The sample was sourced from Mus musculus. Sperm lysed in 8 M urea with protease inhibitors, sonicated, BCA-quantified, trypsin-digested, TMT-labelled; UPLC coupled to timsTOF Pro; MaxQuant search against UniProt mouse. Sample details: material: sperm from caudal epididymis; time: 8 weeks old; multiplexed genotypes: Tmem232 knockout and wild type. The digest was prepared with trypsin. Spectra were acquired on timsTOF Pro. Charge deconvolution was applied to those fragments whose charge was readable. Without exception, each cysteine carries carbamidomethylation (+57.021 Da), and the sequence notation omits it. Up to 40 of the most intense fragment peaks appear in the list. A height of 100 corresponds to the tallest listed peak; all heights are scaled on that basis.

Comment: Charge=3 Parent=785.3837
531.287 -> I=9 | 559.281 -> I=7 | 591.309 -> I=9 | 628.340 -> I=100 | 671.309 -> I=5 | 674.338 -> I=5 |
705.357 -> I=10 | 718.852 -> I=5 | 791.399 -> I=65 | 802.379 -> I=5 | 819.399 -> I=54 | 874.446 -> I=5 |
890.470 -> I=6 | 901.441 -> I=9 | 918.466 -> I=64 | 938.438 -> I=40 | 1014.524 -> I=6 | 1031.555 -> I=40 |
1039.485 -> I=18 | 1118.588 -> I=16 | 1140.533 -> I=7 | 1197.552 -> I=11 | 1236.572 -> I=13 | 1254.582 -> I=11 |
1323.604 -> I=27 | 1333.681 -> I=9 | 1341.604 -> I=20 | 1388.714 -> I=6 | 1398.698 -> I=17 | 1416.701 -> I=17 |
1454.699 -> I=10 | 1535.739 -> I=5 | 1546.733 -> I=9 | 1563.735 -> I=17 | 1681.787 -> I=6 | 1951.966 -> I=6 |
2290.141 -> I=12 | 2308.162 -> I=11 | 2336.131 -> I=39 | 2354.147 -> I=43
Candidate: unassigned
Neutral mass: 2353.129 Da